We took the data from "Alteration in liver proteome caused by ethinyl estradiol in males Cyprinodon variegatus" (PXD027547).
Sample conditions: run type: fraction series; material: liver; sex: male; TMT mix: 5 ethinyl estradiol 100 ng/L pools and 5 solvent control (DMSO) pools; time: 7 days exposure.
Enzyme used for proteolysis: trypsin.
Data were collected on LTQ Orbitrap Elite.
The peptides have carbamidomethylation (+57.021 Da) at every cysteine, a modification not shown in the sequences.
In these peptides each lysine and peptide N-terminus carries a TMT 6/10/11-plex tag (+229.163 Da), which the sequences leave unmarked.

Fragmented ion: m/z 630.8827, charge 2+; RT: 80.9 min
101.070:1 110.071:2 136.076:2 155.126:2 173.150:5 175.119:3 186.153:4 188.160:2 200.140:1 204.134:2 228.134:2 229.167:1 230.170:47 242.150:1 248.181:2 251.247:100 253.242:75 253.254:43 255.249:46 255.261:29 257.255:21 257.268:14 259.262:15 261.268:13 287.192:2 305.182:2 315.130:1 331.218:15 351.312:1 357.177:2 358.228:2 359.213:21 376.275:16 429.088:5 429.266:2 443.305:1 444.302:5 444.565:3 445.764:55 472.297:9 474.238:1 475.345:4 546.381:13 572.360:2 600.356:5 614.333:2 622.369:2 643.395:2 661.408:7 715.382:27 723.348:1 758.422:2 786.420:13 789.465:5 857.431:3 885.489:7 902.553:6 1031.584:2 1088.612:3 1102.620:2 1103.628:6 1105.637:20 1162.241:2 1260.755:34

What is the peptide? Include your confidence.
{"ELQDAVK": "near certain"}

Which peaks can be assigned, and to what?
230.17 whole tag
1260.76 precursor
715.38 b4
359.21 b1
376.28 y1
331.22 a1
786.42 b5
546.38 y3
472.30 b2
885.49 b6
661.41 y4
902.55 y6
600.36 b3
444.30 a2
789.47 y5
475.35 y2
357.18 int. LQD
643.40 y4-H2O
758.42 a5
622.37 precursor-NH3(2+)
572.36 a3
315.13 int. QDA
101.07 imm. Q

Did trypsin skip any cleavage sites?
No site was missed.

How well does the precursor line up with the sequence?
That is an error of +1.4 ppm, since the calculated m/z is 630.8818.

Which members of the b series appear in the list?
b1, b2, b3, b4, b5 and b6.

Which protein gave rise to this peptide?
Deoxyribonuclease-2-alpha (A0A3Q2GJ64), residues 195 to 201; it is shared, with other genes numbering 2.